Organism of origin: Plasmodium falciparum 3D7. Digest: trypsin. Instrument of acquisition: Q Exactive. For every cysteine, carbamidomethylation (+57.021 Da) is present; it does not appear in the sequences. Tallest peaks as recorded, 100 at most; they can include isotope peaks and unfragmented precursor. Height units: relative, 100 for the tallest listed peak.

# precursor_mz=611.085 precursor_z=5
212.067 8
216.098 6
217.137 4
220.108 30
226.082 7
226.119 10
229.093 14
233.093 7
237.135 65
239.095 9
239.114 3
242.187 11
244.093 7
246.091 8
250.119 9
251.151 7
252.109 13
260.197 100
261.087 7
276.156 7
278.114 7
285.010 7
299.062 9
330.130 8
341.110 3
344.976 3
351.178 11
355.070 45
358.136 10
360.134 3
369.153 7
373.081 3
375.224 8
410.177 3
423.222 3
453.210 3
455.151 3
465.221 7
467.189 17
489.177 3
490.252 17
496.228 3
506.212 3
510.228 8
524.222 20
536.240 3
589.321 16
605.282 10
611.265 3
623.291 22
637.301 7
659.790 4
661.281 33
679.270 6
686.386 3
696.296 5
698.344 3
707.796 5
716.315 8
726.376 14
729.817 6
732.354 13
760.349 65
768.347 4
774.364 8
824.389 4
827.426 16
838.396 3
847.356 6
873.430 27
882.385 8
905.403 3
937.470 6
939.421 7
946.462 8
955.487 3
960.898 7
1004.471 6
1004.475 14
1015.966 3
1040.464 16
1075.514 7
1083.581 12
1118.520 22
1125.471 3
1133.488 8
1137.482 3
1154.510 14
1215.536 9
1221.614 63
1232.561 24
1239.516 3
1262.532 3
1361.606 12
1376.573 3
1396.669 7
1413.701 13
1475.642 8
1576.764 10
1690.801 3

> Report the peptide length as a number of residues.
26 amino acid residues.

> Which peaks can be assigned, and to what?
260.20: y2 +IK | 375.22: y3 +D | 490.25: y4 +D | 589.32: y5 +V | 726.38: y6 +H | 827.43: y7 +T | 955.49: y8 +Q | 1083.58: y9 +K | 1413.70: y12 +NTD | 1576.76: y13 +Y | 1690.80: y14 +N | 237.14: b2 +VH | 351.18: b3 +N | 465.22: b4 +N | 623.29: b6 +SA | 760.35: b7 +H | 873.43: b8 +I | 1004.48: b9 +M | 1118.52: b10 +N | 1232.56: b11 +N | 1361.61: b12 +E | 1475.64: b13 +N | 242.19: y2-H2O | 937.47: y8-H2O | 1396.67: y12-NH3 | 698.34: y12-H2O 2+ | 1015.97: y17-NH3 2+ | 605.28: b6-H2O | 1215.54: b11-NH3 | 729.82: b13-NH3 2+ | 1154.51: b20-H2O 2+ | 732.35: a7 | 216.10: internal NT | 226.08: internal NE-H2O | 229.09: internal NN | 239.11: internal TH | 244.09: internal NE | 246.09: internal MN | 250.12: internal NY-CO | 251.15: internal HI | 252.11: internal HN | 278.11: internal NY | 330.13: internal VDD | 358.14: internal NNE | 360.13: internal MNN | 410.18: internal NSAH | 453.21: internal THVD | 467.19: internal HVDD | 489.18: internal MNNE

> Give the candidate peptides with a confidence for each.
VHNNSAHIMNNENYNTDKQTHVDDIK - near certain

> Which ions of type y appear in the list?
y2, y3, y4, y5, y6, y7, y8, y9, y12, y13 and y14.

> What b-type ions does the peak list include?
b2, b3, b4, b6, b7, b8, b9, b10, b11, b12 and b13.